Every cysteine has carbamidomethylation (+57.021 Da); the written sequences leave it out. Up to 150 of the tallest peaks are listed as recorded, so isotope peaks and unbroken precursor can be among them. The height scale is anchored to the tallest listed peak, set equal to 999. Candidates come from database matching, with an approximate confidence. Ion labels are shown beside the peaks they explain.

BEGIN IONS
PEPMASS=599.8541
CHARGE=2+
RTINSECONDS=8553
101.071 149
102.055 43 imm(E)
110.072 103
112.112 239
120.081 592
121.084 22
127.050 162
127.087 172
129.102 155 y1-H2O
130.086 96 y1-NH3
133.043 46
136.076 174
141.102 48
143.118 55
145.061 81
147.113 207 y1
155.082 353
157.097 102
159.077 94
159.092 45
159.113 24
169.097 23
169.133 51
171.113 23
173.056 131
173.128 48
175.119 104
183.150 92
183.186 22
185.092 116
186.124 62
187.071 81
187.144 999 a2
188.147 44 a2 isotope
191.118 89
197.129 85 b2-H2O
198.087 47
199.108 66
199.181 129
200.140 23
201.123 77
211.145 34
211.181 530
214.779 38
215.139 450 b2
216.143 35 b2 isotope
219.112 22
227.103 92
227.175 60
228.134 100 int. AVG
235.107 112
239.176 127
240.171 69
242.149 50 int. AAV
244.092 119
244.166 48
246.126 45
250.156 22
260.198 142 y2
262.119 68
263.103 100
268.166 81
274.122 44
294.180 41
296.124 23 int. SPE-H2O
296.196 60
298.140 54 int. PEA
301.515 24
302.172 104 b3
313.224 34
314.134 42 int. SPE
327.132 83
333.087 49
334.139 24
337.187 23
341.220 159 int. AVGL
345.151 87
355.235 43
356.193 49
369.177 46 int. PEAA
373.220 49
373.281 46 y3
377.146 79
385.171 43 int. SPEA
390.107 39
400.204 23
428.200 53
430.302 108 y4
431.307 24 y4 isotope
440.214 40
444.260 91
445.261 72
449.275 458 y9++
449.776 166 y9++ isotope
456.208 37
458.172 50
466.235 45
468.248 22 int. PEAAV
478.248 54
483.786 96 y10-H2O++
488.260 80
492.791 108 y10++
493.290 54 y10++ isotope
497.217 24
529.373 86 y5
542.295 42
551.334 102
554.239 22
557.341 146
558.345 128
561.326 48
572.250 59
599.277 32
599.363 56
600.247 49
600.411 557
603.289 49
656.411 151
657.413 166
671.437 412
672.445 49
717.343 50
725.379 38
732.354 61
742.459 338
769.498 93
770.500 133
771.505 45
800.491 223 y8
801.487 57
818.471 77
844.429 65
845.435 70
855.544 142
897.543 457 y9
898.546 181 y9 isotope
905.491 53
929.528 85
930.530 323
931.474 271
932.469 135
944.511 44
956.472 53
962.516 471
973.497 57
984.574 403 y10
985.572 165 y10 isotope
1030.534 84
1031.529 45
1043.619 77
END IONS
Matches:
1. TLSPEAAVGLLK, very strong
Mods: none
Monoisotopic mass: 1197.6969 Da
Precursor error: -2.7 ppm
Matched intensity: 32%
Cleavages seen: 8 of 11
Protein: Transportin-3 (TNPO3, A0A8V0XRY4)
Measured neutral mass: 1197.694 Da

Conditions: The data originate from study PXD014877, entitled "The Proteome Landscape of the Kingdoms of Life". The sample: organism: Gallus gallus; fraction: high-pH fraction 7. Protease used: trypsin. The mass spectrometer used was Q Exactive, with HCD as the fragmentation method.